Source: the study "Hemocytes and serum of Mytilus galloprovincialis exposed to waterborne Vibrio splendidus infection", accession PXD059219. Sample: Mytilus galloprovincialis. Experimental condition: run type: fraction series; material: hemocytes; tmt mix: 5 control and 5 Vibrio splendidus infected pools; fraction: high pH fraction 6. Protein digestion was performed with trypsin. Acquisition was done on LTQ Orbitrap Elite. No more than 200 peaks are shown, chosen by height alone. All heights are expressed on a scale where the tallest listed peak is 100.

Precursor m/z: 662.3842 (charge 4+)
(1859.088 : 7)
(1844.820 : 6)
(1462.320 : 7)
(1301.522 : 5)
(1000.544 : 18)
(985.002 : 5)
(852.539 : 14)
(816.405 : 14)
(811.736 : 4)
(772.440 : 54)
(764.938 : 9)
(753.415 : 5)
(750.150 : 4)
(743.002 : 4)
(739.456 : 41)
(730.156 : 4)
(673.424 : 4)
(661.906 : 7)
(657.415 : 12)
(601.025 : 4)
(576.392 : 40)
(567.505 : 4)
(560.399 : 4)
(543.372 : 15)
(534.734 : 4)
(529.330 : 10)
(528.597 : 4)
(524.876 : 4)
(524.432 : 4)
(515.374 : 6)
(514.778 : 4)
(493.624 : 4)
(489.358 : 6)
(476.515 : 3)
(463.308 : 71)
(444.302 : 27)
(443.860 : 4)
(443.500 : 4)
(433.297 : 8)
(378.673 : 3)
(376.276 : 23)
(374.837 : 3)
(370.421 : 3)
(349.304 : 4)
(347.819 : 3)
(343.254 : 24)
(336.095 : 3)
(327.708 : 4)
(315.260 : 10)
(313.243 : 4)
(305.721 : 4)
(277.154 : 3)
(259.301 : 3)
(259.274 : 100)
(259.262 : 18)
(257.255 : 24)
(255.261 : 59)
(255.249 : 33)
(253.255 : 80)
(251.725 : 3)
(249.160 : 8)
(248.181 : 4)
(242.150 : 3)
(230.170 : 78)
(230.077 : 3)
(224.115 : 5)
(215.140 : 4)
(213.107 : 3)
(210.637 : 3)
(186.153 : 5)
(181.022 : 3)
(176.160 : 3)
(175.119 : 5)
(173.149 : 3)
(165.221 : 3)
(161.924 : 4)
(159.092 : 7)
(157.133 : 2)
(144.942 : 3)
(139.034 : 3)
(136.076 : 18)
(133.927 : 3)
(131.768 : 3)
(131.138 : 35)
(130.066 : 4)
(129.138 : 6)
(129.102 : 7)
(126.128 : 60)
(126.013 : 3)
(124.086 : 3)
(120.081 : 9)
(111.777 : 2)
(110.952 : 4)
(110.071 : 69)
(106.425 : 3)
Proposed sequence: [TMT6plex]-LTVNDLDGK[TMT6plex]NHELYISK[TMT6plex] (prob. 99%)
Modified residues: a TMT 6/10/11-plex tag on the N-terminus, a TMT 6/10/11-plex tag on K9 and a TMT 6/10/11-plex tag on K17
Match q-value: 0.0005
Neutral mass: 2645.508 Da
Order not shown by the fragments: L6-D7, G8-N10, H11-E12
Fragment ions: H immonium 110.07 | tag reporter 126.13 | tag reporter 129.14 | tag reporter 131.14 | Y immonium 136.08 | internal ND 230.08 | whole tag 230.17 | internal LY-CO 249.16 | internal LY 277.15 | a1 315.26 | b1 343.25 | y1 376.28 | b2 444.30 | y2 463.31 | a3 515.37 | internal GK[TMT6plex]N 529.33 | b3 543.37 | y3 576.39 | b4 657.42 | y4 739.46 | b10(2+) 764.94 | b5 772.44 | y5 852.54 | b7 1000.54